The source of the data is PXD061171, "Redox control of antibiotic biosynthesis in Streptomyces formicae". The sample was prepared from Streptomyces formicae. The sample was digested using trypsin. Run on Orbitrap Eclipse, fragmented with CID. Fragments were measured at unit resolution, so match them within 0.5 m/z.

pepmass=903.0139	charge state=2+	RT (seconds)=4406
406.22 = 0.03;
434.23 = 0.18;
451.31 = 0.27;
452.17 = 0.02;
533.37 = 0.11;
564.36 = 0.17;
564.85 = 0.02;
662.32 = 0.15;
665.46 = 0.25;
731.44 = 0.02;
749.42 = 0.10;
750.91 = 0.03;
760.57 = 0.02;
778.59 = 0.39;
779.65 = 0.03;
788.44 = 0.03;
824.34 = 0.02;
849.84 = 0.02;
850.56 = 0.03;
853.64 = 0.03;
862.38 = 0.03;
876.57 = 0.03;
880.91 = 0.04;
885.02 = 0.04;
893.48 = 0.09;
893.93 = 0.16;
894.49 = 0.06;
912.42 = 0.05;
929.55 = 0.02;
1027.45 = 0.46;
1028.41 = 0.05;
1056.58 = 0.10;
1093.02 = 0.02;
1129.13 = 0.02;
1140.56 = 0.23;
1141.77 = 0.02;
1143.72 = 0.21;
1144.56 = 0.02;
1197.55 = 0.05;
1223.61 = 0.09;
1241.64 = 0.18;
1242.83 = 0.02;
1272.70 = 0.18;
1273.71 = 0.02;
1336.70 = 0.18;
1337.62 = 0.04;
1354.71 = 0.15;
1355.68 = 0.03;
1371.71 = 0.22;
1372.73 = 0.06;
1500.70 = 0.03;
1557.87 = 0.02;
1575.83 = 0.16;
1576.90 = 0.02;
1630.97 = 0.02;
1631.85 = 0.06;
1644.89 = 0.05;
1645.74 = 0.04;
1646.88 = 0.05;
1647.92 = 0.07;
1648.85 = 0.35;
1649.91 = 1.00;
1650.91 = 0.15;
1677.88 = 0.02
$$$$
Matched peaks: 451.31 = y1; 564.36 = y2; 665.46 = y3; 778.59 = y4; 893.48 = y5; 1056.58 = y6; 1143.72 = y7; 1272.70 = y8; 1371.71 = y9; 434.23 = b1; 533.37 = b2; 662.32 = b3; 749.42 = b4; 912.42 = b5; 1027.45 = b6; 1140.56 = b7; 1241.64 = b8; 1354.71 = b9; 760.57 = y4-H2O; 876.57 = y5-NH3; 731.44 = b4-H2O; 1223.61 = b8-H2O; 1336.70 = b9-H2O; 406.22 = a1; 893.93 = precursor-H2O 2+; 452.17 = y1 M+1; 779.65 = y4 M+1; 1028.41 = b6 M+1; 1144.56 = y7 M+1; 1242.83 = b8 M+1; 1273.71 = y8 M+1; 1337.62 = b9-H2O M+1; 1355.68 = b9 M+1; 1372.73 = y9 M+1
Possible peptides: {"(tmtpro)-EVESYDLTLK(tmtpro)": 0.99}
PTMs: a TMTpro tag on the N-terminus and a TMTpro tag on K10; Theoretical neutral mass: 1804.0115 Da; Error: +1.0 ppm; Share of listed intensity explained: 63%; Protein: Peptidase S8/S53 domain-containing protein (KY5_5080, A0A291QEW0); Protein positions: 618-627; Measured neutral mass: 1804.013 Da; Residues the ladder does not order: none